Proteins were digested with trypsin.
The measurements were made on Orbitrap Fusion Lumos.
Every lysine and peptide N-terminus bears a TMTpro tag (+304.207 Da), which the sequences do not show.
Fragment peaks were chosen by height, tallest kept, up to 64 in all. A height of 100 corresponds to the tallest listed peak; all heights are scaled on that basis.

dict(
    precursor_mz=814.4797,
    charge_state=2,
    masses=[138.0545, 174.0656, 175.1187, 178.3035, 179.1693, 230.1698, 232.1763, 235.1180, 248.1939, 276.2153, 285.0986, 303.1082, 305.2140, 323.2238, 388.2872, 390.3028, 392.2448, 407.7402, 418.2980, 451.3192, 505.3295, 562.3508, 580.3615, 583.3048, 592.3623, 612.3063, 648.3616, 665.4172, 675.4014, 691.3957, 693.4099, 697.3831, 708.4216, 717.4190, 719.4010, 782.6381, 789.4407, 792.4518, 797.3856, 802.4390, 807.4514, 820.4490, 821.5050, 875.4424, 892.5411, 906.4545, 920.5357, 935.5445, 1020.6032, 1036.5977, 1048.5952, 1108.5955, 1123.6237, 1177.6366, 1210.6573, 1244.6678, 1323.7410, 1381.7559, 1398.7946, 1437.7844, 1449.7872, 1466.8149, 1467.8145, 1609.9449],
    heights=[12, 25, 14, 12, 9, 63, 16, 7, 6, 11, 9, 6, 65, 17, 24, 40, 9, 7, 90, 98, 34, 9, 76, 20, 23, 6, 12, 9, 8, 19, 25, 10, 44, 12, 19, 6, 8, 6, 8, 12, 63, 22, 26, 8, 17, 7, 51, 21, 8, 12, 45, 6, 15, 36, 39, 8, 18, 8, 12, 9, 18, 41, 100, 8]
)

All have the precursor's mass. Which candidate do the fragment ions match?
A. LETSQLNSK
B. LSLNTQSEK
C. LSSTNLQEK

The peptide is LSSTNLQEK (C). Looking at matched b and y ions, we get 4 for A, 8 for B and 16 for C.

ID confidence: very high, 99%
Matched peaks:
451.3192  y_1
580.3615  y_2
708.4216  y_3
821.5050  y_4
935.5445  y_5
1036.5977  y_6
1123.6237  y_7
1210.6573  y_8
418.2980  b_1
505.3295  b_2
592.3623  b_3
693.4099  b_4
807.4514  b_5
920.5357  b_6
1048.5952  b_7
1177.6366  b_8
562.3508  y_2-H2O
691.3957  y_3-NH3
675.4014  b_4-H2O
789.4407  b_5-H2O
390.3028  a_1
665.4172  a_4
892.5411  a_6
1020.6032  a_7
305.2140  cleaved tag